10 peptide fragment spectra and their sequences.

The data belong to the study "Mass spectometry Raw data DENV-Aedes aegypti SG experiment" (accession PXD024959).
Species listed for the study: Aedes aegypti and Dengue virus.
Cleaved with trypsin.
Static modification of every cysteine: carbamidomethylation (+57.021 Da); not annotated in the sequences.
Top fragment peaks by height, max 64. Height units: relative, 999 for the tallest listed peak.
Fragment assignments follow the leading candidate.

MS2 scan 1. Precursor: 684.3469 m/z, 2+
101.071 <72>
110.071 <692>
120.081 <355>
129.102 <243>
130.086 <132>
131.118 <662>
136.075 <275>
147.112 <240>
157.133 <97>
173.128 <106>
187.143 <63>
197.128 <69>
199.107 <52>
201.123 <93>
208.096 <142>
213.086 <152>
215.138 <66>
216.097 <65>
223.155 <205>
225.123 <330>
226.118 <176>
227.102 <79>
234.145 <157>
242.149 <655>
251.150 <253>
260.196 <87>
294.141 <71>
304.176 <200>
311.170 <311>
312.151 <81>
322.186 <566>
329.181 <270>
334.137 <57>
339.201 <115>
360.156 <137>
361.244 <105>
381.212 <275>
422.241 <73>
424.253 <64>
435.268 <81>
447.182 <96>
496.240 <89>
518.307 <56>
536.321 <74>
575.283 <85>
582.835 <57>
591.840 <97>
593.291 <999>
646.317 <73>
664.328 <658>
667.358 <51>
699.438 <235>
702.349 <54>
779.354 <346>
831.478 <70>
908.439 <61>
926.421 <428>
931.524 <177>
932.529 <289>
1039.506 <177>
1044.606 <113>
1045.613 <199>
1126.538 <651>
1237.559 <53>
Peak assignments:
mz,ion
147.112,y1
234.145,y2
381.212,y3
496.240,y4
593.291,y5
664.328,y6
779.354,y7
926.421,y8
1039.506,y9
1126.538,y10
242.149,b2
329.181,b3
129.102,y1-H2O
130.086,y1-NH3
575.283,y5-H2O
646.317,y6-H2O
1237.559,y11-NH3
225.123,b2-NH3
311.170,b3-H2O
312.151,b3-NH3
424.253,b4-H2O
173.128,SL-CO internal
201.123,SL internal
213.086,PD internal
216.097,QS internal
334.137,FDA internal
360.156,PDF internal
101.071,Q immonium
120.081,F immonium
Match: LQSLFDAPDFSK (high, 99%)
Modified residues: none | Theoretical neutral mass: 1366.6769 Da | Explained intensity: 56% | Source protein: Pigment epithelium-derived factor (SERPINF1, Q95121) | Location: 332-343

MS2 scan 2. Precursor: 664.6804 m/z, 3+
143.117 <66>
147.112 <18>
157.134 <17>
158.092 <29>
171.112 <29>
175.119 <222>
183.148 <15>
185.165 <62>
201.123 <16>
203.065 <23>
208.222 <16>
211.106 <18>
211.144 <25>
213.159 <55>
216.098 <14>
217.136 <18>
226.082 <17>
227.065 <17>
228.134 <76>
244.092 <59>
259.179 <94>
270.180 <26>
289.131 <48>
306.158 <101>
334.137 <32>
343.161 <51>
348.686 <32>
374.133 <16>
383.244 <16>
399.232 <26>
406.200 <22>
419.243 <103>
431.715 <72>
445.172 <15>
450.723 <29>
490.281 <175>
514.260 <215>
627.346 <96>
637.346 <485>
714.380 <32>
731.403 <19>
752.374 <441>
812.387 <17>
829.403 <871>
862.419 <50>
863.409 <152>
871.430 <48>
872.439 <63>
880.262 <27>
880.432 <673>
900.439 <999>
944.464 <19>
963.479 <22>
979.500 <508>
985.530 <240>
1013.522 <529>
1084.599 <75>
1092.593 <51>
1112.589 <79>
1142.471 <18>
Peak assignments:
mz,ion
175.119,y1
306.158,y2
419.243,y3
490.281,y4
637.346,y5
752.374,y6
880.432,y7
979.500,y8
1092.593,y9
399.232,b3
514.260,b4
627.346,b5
714.380,b6
829.403,b7
900.439,b8
450.723,b8^2
1013.522,b9
1112.589,b10
158.092,y1-NH3
289.131,y2-NH3
862.419,y7-H2O
863.409,y7-NH3
431.715,y7-H2O^2
348.686,b6-H2O^2
406.200,b7-H2O^2
872.439,a8
985.530,a9
1084.599,a10
185.165,IV-CO internal
201.123,LS internal
203.065,SD internal
213.159,IV internal
216.098,QD-CO internal
228.134,VQ internal
244.092,QD internal
334.137,DFA internal
343.161,VQD internal
Match: RLEDLSDAIVQDFALMR (high, 99%)
Modified residues: none | Theoretical neutral mass: 1991.0146 Da | Explained intensity: 92%

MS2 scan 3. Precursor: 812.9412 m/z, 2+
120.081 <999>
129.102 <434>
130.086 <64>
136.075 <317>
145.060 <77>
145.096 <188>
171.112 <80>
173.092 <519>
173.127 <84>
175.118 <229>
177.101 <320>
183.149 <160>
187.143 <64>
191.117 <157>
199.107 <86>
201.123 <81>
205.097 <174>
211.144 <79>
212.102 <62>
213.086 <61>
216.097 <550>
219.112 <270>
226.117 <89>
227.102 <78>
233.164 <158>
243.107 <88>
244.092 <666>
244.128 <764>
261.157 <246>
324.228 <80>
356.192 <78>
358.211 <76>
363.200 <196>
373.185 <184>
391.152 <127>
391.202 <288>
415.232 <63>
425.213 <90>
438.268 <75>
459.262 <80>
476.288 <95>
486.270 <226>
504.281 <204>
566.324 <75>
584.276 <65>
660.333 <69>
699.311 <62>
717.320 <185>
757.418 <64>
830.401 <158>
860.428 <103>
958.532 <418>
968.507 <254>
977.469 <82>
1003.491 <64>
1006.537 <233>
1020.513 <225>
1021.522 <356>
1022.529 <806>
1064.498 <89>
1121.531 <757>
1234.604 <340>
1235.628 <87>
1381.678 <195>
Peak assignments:
mz,ion
699.311,y5
1022.529,y8
173.092,b2
244.128,b3
504.281,b5
129.102,y1-H2O
130.086,y1-NH3
958.532,y8-CH4SO
226.117,b3-H2O
373.185,b4-H2O
486.270,b5-H2O
145.096,a2
476.288,a5
324.228,PIL internal
356.192,LNQ internal
438.268,PILN internal
566.324,PILNQ internal
120.081,F immonium
136.075,Y immonium
Match: TAAFLVPILNQM[+15.9949]YK (fairly high, 90%)
Modified residues: oxidation on M12 | Theoretical neutral mass: 1623.8695 Da | Explained intensity: 41%

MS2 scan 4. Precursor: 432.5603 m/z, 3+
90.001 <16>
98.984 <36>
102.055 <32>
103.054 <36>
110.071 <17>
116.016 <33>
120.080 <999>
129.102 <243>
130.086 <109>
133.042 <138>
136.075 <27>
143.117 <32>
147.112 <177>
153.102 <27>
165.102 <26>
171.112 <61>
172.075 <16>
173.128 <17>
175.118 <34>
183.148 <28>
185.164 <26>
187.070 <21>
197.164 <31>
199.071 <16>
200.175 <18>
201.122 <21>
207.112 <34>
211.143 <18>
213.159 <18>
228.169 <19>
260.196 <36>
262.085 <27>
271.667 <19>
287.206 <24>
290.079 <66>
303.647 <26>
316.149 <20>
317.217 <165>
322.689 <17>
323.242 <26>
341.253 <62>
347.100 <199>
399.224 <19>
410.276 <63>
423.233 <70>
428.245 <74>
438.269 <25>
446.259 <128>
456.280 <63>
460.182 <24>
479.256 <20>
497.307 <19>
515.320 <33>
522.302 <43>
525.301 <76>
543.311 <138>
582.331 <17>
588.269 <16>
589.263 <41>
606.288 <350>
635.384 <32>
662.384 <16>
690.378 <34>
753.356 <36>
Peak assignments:
mz,ion
147.112,y1
260.196,y2
317.217,y3
446.259,y4
606.288,y5
303.647,y5^2
753.356,y6
228.169,b2
341.253,b3
456.280,b4
543.311,b5
690.378,b6
129.102,y1-H2O
130.086,y1-NH3
428.245,y4-H2O
589.263,y5-NH3
211.143,b2-NH3
323.242,b3-H2O
438.269,b4-H2O
525.301,b5-H2O
200.175,a2
515.320,a5
662.384,a6
143.117,GL-CO internal
171.112,GL internal
185.164,VL-CO internal
187.070,EG internal
213.159,VL internal
262.085,CE-CO internal
290.079,CE internal
316.149,LDS internal
347.100,CEG internal
460.182,CEGL internal
102.055,E immonium
120.080,F immonium
133.042,C(cam) immonium
Match: KVLDSFCEGLK (high, 99%)
Modified residues: only the fixed ones | Theoretical neutral mass: 1294.6591 Da | Explained intensity: 82% | Source protein: Hemoglobin fetal subunit beta (P02081) | Location: 65-75

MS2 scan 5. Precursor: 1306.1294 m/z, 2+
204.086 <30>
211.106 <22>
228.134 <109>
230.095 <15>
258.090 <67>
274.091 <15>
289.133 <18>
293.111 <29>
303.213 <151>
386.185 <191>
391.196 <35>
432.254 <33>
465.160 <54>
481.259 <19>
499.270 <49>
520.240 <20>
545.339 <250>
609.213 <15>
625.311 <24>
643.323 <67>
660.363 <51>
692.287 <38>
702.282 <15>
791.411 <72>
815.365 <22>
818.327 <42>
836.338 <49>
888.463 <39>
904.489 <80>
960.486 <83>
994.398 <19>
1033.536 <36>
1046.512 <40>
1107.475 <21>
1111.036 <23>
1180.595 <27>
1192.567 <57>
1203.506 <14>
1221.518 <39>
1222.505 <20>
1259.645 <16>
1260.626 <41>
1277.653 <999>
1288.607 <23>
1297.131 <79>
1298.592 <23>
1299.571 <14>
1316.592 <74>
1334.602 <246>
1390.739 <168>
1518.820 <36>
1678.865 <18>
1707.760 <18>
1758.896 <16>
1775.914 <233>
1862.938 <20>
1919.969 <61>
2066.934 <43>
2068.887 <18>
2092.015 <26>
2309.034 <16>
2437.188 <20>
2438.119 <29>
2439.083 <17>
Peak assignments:
mz,ion
303.213,y2
432.254,y3
545.339,y4
660.363,y5
791.411,y6
904.489,y7
1033.536,y8
1180.595,y9
1277.653,y10
1390.739,y11
1518.820,y12
1678.865,y13
1775.914,y14
888.463,y14^2
1862.938,y15
1919.969,y16
960.486,y16^2
2092.015,y18
1046.512,y18^2
1111.036,y19^2
1192.567,y20^2
228.134,b2
391.196,b3
520.240,b4
692.287,b6
836.338,b8
1221.518,b11
1334.602,b12
1707.760,b15
2066.934,b18
2309.034,b20
1259.645,y10-H2O
1260.626,y10-NH3
1758.896,y14-NH3
211.106,b2-NH3
818.327,b8-H2O
1203.506,b11-H2O
1316.592,b12-H2O
1297.131,parent-H2O^2
230.095,PC-CO internal
258.090,PC internal
289.133,CK internal
293.111,YE internal
386.185,PCK internal
465.160,YEGD internal
499.270,PCKI internal
Match: VQYEGDGSPCKIPFEIMDLEKR (high, 99%)
Modified residues: only the fixed ones | Theoretical neutral mass: 2610.2458 Da | Explained intensity: 90%

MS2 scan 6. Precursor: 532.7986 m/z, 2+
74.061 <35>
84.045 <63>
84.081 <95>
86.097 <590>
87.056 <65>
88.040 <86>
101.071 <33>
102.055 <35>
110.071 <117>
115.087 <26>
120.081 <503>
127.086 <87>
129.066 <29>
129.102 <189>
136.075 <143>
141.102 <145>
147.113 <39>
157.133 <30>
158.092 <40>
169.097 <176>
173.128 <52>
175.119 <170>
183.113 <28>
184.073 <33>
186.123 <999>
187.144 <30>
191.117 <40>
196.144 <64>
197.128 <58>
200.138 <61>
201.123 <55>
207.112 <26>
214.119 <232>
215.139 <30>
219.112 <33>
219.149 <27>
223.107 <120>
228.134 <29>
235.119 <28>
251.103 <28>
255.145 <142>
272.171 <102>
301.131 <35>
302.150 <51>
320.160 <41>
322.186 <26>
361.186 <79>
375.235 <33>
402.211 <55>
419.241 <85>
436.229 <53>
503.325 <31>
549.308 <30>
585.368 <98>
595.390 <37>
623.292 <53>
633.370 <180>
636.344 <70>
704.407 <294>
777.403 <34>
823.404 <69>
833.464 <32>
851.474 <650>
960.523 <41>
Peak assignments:
mz,ion
175.119,y1
272.171,y2
419.241,y3
633.370,y5
704.407,y6
851.474,y7
214.119,b2
361.186,b3
158.092,y1-NH3
255.145,y2-NH3
402.211,y3-NH3
833.464,y7-H2O
87.056,a1
186.123,a2
187.144,TL-CO internal
191.117,FA-CO internal
197.128,TL-H2O internal
215.139,TL internal
219.112,FA internal
302.150,FAT-H2O internal
320.160,FAT internal
74.061,T immonium
86.097,L/I immonium
120.081,F immonium
Match: NVFATLFPR (high, 99%)
Modified residues: none | Theoretical neutral mass: 1063.5815 Da | Explained intensity: 65%

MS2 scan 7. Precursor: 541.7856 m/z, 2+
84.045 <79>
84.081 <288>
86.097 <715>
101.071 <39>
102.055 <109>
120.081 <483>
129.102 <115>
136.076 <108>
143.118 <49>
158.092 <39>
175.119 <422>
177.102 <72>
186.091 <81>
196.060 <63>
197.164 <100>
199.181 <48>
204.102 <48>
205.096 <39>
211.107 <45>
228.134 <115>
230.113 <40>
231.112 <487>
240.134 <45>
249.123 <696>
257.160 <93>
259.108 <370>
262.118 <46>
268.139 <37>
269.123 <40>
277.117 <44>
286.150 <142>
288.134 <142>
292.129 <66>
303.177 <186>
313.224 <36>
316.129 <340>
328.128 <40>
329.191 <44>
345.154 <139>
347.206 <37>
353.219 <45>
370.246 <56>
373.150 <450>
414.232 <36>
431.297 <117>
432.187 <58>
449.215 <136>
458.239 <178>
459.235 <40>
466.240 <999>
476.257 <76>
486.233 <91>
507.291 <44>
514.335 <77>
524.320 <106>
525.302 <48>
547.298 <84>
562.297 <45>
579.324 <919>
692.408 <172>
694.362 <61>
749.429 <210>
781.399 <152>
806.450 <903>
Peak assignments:
mz,ion
175.119,y1
303.177,y2
466.240,y3
579.324,y4
692.408,y5
749.429,y6
806.450,y7
277.117,b2
158.092,y1-NH3
286.150,y2-NH3
449.215,y3-NH3
562.297,y4-NH3
259.108,b2-H2O
316.129,b3-H2O
373.150,b4-H2O
486.233,b5-H2O
102.055,a1
249.123,a2
177.102,FG-CO internal
205.096,FG internal
228.134,GGL internal
262.118,FGG internal
292.129,YQ internal
84.045,E-H2O immonium
86.097,L/I immonium
101.071,Q immonium
120.081,F immonium
136.076,Y immonium
Match: EFGGLIYQR (high, 99%)
Modified residues: none | Theoretical neutral mass: 1081.5556 Da | Explained intensity: 72% | Source protein: AAEL001872-PA (AaeL_AAEL001872, Q17K02) | Location: 188-196

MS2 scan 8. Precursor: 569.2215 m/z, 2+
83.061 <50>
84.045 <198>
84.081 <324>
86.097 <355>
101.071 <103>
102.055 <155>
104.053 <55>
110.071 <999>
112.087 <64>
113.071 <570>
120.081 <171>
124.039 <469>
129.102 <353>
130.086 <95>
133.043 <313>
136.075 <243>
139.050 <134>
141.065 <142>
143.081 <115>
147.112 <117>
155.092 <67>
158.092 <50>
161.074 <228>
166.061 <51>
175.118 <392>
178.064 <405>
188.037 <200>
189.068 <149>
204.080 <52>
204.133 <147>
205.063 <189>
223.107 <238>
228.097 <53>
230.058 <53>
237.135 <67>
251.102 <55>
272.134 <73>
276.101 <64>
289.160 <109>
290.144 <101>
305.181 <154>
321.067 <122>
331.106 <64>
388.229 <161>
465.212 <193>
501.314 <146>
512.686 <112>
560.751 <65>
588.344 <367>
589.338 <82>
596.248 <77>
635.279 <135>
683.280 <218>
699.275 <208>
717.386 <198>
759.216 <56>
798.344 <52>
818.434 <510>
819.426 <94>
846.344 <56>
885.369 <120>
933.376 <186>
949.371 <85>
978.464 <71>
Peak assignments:
mz,ion
147.112,y1
204.133,y2
305.181,y3
465.212,y4
596.248,y5
683.280,y6
846.344,y7
933.376,y8
205.063,b2
129.102,y1-H2O
130.086,y1-NH3
141.065,b2-CH4SO
228.097,b3-CH4SO
84.081,K-NH3 immonium
104.053,M immonium
133.043,C(cam) immonium
136.075,Y immonium
Match: GM[+15.9949]SYSMCTGK (high, 99%)
Modified residues: oxidation on M2 | Theoretical neutral mass: 1136.4301 Da | Explained intensity: 26%

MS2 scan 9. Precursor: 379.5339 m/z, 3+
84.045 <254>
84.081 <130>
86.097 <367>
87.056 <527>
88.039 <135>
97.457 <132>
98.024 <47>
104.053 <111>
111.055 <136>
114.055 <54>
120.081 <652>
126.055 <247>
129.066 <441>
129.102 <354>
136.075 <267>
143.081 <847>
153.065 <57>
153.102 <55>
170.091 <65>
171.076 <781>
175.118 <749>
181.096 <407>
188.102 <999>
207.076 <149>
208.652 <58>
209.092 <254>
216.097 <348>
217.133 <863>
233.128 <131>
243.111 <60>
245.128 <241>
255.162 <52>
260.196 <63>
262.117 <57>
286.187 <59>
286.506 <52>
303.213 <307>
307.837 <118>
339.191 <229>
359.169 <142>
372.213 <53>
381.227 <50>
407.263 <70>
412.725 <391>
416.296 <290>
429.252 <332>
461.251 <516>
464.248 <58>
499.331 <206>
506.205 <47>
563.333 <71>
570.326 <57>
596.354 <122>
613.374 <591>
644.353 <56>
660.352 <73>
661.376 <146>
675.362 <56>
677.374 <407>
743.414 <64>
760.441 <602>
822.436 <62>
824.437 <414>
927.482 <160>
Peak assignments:
mz,ion
175.118,y1
303.213,y2
416.296,y3
208.652,y3^2
563.333,y4
677.374,y5
339.191,y5^2
824.437,y6
412.725,y6^2
461.251,y7^2
307.837,y7^3
216.097,b2
286.187,y2-NH3
499.331,y4-CH4SO
613.374,y5-CH4SO
660.352,y5-NH3
760.441,y6-CH4SO
429.252,y7-CH4SO^2
87.056,a1
188.102,a2
217.133,PF-CO internal
245.128,PF internal
262.117,FN internal
359.169,PFN internal
506.205,PFNM[+15.9949] internal
84.081,K-NH3 immonium
86.097,L/I immonium
104.053,M immonium
120.081,F immonium
Match: NTPFNM[+15.9949]LKR (high, 99%)
Modified residues: oxidation on M6 | Theoretical neutral mass: 1135.5808 Da | Explained intensity: 62%

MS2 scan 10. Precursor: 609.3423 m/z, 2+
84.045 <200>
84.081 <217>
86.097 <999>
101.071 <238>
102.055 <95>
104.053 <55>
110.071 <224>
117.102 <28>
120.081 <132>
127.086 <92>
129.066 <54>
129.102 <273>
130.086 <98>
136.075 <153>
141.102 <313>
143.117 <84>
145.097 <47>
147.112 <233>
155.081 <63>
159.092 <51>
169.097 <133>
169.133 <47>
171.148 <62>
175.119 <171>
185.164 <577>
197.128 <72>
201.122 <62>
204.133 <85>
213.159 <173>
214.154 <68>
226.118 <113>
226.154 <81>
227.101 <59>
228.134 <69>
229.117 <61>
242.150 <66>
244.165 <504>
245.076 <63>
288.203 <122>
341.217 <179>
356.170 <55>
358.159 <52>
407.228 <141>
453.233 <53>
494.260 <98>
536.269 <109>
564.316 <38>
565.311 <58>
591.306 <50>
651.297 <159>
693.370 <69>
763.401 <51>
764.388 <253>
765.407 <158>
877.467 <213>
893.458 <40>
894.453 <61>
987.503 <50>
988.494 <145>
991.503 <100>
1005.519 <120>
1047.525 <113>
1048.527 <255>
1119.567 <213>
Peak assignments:
mz,ion
147.112,y1
244.165,y2
407.228,y3
536.269,y4
651.297,y5
764.388,y6
877.467,y7
1005.519,y8
213.159,b2
341.217,b3
129.102,y1-H2O
130.086,y1-NH3
226.154,y2-H2O
987.503,y8-H2O
988.494,y8-NH3
494.260,y8-H2O^2
185.164,a2
201.122,LD-CO internal
214.154,QL-CO internal
228.134,VQ internal
229.117,LD internal
242.150,QL internal
245.076,DE internal
358.159,LDE internal
84.045,E-H2O immonium
84.081,K-NH3 immonium
86.097,L/I immonium
101.071,Q immonium
102.055,E immonium
136.075,Y immonium
Match: IVQLLDEYPK (high, 99%)
Modified residues: none | Theoretical neutral mass: 1216.6703 Da | Explained intensity: 63% | Source protein: 60S acidic ribosomal protein P0 (AaeL_AAEL010821, Q0IED3) | Location: 17-26